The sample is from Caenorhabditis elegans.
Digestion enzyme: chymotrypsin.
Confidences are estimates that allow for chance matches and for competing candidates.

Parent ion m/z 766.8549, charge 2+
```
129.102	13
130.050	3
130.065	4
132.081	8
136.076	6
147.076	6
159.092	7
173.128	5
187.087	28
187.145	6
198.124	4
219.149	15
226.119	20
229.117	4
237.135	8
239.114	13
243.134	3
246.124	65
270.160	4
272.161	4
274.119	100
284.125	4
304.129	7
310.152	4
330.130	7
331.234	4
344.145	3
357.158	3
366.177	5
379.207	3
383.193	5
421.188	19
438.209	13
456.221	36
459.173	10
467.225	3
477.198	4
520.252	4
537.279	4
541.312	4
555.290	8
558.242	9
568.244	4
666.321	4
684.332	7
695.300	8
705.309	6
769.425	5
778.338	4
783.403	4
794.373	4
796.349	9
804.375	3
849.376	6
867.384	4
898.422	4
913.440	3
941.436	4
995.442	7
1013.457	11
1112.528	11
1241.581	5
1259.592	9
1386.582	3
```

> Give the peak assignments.
mz,ion
147.076,y1
456.221,y4
555.290,y5
684.332,y6
783.403,y7
898.422,y8
1013.457,y9
1112.528,y10
1259.592,y11
274.119,b2
421.188,b3
520.252,b4
849.376,b7
130.050,y1-NH3
438.209,y4-H2O
537.279,y5-H2O
666.321,y6-H2O
995.442,y9-H2O
1241.581,y11-H2O
246.124,a2
229.117,internal VE
237.135,internal VH
239.114,internal HT
310.152,internal HTA
330.130,internal VDD
344.145,internal DVE
366.177,internal EVH
459.173,internal DDVE
467.225,internal EVHT
477.198,internal FVDD
159.092,immonium W

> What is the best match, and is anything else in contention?
SWFVDDVEVHTAQ, probability 0.99

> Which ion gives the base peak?
m/z 274.119 is identified as b2, representing the first 2 residues (SW), charge 1+.

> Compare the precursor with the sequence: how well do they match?
Calc. m/z 766.8544, error +0.6 ppm.

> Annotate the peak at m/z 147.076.
Assignment for m/z 147.076: y1, i.e. the last residue (Q), charge 1+.